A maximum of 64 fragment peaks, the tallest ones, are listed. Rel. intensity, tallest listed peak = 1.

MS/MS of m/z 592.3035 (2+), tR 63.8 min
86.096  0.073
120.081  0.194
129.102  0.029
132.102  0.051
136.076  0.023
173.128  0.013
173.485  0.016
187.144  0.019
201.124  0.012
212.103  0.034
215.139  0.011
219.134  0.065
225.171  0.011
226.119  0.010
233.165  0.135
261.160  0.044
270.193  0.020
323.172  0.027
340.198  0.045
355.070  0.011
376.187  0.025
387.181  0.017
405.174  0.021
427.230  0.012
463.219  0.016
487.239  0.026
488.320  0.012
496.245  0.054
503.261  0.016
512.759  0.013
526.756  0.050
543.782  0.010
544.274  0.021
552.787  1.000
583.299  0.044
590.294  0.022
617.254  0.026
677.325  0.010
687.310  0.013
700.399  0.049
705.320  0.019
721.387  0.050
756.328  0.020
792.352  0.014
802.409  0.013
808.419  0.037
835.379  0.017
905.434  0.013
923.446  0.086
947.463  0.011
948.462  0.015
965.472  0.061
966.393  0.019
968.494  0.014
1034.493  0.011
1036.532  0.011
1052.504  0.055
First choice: FLDSPNKYSL [confident, 99%]
Modified residues: none; Chemical formula: C55H82N12O17; Theoretical neutral mass: 1182.5921 Da; Error: +0.3 ppm; Cleavages seen: 7 of 9; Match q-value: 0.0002; Taxon: Homo sapiens; Neutral mass: 1182.592 Da
What each peak is: {"86.096": "L/I immonium", "120.081": "F immonium", "132.102": "y1", "136.076": "Y immonium", "201.124": "y2-H2O", "219.134": "y2", "233.165": "a2", "261.160": "b2", "340.198": "int. PNK", "376.187": "b3", "427.230": "int. SPNK", "463.219": "b4", "503.261": "int. PNKY", "526.756": "b9^2", "583.299": "p-H2O^2", "590.294": "int. PNKYS", "721.387": "y6", "802.409": "b7", "808.419": "y7", "905.434": "y8-H2O", "923.446": "y8", "947.463": "b8-H2O", "965.472": "b8", "1034.493": "b9-H2O", "1036.532": "y9", "1052.504": "b9"}

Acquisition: This sample is of Homo sapiens origin. The sample: run type: fraction series; strain: SK-N-MC expressing HLA-A*02:01; material: cells; health: Ewing sarcoma; treatment: interferon gamma; dose: 100 IU/mL; time: 24 h; extract: HLA class I peptides (bb7.2 immunoprecipitation); fraction: 1. Which protease was used? None; the peptides were measured undigested. The instrument in this experiment was Orbitrap Fusion; ions were fragmented by HCD.